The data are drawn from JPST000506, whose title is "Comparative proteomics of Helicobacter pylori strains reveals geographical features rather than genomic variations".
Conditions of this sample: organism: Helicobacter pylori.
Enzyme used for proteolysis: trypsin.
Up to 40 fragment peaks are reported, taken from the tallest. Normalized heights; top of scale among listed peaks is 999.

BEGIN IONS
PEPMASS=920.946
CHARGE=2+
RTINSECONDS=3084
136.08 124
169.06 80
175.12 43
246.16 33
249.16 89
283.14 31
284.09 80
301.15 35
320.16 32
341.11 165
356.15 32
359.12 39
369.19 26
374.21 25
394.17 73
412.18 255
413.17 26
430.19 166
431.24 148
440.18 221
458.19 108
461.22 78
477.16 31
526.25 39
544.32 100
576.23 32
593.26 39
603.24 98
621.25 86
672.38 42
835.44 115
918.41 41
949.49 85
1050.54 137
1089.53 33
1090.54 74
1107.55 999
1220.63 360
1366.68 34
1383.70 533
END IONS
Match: EGDGVYIGTNYQLGQAR
Reliability: 99%
Explained intensity: 84%
Bond coverage: 13 of 16
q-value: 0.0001
Observed mass: 1839.877 Da
Peak labels:
1107.55  y10
1383.70  y12
1220.63  y11
440.18  b5-H2O
430.19  a5
341.11  b4-H2O
431.24  y4
1050.54  y9
136.08  imm. Y
835.44  y7
458.19  b5
544.32  y5
603.24  b6-H2O
621.25  b6
949.49  y8
284.09  b3-H2O
169.06  b2-H2O
1090.54  y10-NH3
175.12  y1
672.38  y6
359.12  b4
593.26  a6
1366.68  y12-NH3
246.16  y2
1089.53  y10-H2O
320.16  int GVY
374.21  y3